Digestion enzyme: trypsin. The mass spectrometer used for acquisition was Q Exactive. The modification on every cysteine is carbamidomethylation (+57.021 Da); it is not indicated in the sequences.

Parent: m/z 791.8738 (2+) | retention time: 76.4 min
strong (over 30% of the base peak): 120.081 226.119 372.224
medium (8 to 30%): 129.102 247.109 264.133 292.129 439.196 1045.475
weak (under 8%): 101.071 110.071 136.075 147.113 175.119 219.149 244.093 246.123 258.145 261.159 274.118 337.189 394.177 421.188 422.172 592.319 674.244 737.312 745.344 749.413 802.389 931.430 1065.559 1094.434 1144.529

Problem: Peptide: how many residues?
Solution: Length: 13 residues.

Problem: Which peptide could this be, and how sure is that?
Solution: QYFVNEDDTVPQK (confidence 0.99)

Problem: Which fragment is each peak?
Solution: 101.07 [a1], 120.08 [immonium F], 129.10 [y1-H2O], 136.08 [immonium Y], 147.11 [y1], 226.12 [internal PQ], 244.09 [internal NE], 258.15 [y2-NH3], 264.13 [a2], 274.12 [b2-H2O], 292.13 [b2], 372.22 [y3], 421.19 [b3-H2O], 422.17 [b3-NH3], 439.20 [b3], 802.39 [y7], 931.43 [y8], 1045.48 [y9], 1094.43 [b9-H2O], 1144.53 [y10]